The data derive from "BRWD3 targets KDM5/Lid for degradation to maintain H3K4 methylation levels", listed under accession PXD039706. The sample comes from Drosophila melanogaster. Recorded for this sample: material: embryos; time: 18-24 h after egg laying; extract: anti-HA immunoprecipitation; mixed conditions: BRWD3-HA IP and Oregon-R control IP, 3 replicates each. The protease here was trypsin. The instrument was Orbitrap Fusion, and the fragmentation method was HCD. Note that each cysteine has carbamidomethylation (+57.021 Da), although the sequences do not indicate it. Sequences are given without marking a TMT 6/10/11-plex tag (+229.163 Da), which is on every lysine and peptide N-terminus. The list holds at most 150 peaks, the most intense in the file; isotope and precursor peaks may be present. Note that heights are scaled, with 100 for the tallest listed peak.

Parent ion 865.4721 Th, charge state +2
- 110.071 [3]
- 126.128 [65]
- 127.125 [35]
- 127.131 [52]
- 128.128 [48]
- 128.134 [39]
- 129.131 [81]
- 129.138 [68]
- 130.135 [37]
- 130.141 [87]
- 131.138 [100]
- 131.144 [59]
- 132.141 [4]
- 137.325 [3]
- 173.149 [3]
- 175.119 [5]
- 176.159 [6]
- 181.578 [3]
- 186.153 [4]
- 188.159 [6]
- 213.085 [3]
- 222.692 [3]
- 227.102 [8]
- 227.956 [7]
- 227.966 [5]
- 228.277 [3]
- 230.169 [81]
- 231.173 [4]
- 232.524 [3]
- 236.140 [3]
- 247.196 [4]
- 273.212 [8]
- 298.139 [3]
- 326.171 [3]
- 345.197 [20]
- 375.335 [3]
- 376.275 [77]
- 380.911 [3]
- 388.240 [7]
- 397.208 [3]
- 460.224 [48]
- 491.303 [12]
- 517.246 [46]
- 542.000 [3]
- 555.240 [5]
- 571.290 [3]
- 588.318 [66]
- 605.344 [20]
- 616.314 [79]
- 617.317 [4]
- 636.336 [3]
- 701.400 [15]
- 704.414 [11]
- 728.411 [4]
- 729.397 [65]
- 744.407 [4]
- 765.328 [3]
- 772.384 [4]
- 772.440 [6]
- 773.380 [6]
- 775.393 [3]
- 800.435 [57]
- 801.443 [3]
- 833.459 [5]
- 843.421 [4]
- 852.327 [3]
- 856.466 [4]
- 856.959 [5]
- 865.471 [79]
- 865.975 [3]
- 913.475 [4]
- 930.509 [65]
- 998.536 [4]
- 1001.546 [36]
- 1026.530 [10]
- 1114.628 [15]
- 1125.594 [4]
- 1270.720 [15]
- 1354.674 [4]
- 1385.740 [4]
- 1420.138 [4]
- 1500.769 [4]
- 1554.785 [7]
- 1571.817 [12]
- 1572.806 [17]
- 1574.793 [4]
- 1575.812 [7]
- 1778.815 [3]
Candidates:
- DDGVIAPEVNDK (confidence 99%)
Mods: only the fixed ones; Chemical formula: C69[13C]8H126N16[15N]2O26; Precursor error: -0.2 ppm; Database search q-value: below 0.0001; Protein's organism: Drosophila melanogaster; Neutral mass: 1728.930 Da
Peaks accounted for: tag reporter 126.128, tag reporter 127.125, tag reporter 127.131, tag reporter 128.128, tag reporter 128.134, tag reporter 129.131, tag reporter 129.138, tag reporter 130.135, tag reporter 130.141, tag reporter 131.138, tag reporter 131.144, tag reporter iso1 132.141, internal-PE 227.102, tag ion 230.169, tag ion iso1 231.173, internal-APE 298.139, internal-PEV 326.171, b(1) 345.197, y(1) 376.275, internal-APEV 397.208, b(2) 460.224, y(2) 491.303, b(3) 517.246, internal-PEVND 555.240, y(3)-NH3 588.318, y(3) 605.344, b(4) 616.314, b(4) iso1 617.317, a(5) 701.400, y(4) 704.414, b(5) 729.397, a(6) 772.440, b(6) 800.435, b(6) iso1 801.443, y(5) 833.459, parent-H2O^2 856.466, parent^2 865.471, parent^2 iso1 865.975, y(6)-NH3 913.475, y(6) 930.509, a(8) 998.536, y(7) 1001.546, b(8) 1026.530, y(8) 1114.628, b(9) 1125.594, y(10) 1270.720, b(11) 1354.674, y(11) 1385.740